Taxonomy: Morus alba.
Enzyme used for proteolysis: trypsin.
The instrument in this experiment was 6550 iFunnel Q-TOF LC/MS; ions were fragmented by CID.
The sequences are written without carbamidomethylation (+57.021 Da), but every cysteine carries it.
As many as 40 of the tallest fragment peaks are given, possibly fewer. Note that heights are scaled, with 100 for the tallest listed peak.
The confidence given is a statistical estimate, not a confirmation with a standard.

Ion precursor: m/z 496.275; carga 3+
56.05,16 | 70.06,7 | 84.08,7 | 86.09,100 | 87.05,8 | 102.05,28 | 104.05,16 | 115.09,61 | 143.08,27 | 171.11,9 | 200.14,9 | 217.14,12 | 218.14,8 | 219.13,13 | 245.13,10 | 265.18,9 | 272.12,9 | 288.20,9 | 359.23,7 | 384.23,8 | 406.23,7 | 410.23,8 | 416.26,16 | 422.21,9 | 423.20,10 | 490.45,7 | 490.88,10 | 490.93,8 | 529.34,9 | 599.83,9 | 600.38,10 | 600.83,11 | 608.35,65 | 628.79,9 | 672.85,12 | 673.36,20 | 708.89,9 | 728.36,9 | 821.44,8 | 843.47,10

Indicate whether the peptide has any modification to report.
Negative.

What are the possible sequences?
AAEPFKNEALQLR - 99%

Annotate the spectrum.
- immonium P, 70.06
- immonium L/I, 86.09
- immonium N, 87.05
- immonium E, 102.05
- a2+, 115.09
- b2+, 143.08
- int. PF, 245.13
- y4++, 265.18
- b3+, 272.12
- y2+, 288.20
- y3+, 416.26
- y4+, 529.34
- y10-NH3++, 599.83
- y5+, 600.38
- y10++, 608.35
- y7+, 843.47